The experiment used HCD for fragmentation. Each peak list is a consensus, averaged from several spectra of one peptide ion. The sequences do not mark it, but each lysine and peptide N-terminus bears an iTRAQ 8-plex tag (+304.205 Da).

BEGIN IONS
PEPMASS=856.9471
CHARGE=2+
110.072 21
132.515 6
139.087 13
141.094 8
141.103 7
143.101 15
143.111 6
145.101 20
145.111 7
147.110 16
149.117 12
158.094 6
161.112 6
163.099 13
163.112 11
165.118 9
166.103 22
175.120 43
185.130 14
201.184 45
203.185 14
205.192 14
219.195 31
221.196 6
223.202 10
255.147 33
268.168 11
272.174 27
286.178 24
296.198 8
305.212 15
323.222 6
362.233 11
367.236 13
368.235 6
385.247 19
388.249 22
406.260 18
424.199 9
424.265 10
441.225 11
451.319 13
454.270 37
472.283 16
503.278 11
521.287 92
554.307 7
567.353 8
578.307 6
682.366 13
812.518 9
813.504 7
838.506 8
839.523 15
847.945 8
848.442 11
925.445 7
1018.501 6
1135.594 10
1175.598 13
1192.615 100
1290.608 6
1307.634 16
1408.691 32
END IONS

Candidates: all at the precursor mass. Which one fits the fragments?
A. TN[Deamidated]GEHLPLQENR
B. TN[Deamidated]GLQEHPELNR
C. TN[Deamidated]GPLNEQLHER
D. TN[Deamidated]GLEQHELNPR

TN[Deamidated]GPLNEQLHER, candidate C. Matched fragment ions of the b and y series: 7 for A, 7 for B, 11 for C and 8 for D.

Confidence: very high
Peaks accounted for: 110.072 imm. H | 158.094 y1-17 | 175.120 y1 | 268.168 int(GPL) | 305.212 whole tag | 406.260 b1 | 424.199 y3-17 | 441.225 y3 | 503.278 b2-18 | 521.287 b2 | 554.307 y4 | 578.307 b3 | 682.366 y5 | 847.945 prec-18^2 | 848.442 prec-17^2 | 925.445 y7 | 1135.594 y9 | 1175.598 y10-17 | 1192.615 y10 | 1290.608 y11-17 | 1307.634 y11